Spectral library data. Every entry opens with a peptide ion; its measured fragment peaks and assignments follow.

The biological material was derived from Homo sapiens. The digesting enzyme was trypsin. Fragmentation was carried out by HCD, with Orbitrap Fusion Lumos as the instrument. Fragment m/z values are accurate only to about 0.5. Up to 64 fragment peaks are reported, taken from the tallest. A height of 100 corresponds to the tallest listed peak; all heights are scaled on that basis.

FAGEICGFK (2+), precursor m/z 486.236
[120.1, 100%];[121.1, 11%];[129.1, 7%] "y1-H2O";[130.2, 3%];[147.1, 6%] "y1";[159.1, 4%];[160.1, 2%];[166.1, 10%]
[167.2, 6%];[173.1, 6%];[175.1, 3%];[176.2, 5%];[177.2, 4%];[178.0, 7%];[187.2, 4%];[191.1, 45%] "a2"
[192.0, 7%];[199.0, 3%];[219.1, 18%] "b2";[220.1, 3%];[221.1, 11%];[222.1, 11%];[231.1, 14%];[232.1, 14%]
[234.1, 2%];[236.1, 2%];[237.1, 15%];[238.1, 15%];[239.2, 3%];[243.1, 2%];[249.1, 6%];[250.0, 8%]
[258.1, 5%] "b3-H2O";[274.1, 6%];[275.1, 5%];[276.1, 9%] "b3";[294.2, 8%] "y2";[302.2, 8%];[303.1, 11%];[326.1, 2%]
[339.2, 2%];[351.2, 11%] "y3";[352.1, 3%] "y3 iso1";[358.1, 3%];[417.7, 2%];[454.2, 10%] "y4";[455.2, 3%] "y4 iso1";[468.2, 3%]
[469.2, 6%];[474.3, 3%];[494.1, 3%];[565.1, 2%];[567.2, 11%] "y5";[568.3, 4%] "y5 iso1";[579.3, 3%];[607.4, 3%]
[637.0, 3%];[696.3, 4%] "y6";[753.3, 55%] "y7";[754.3, 25%] "y7 iso1";[755.3, 9%];[824.4, 28%] "y8";[825.4, 13%];[826.4, 4%]
Conf.: near certain, 99%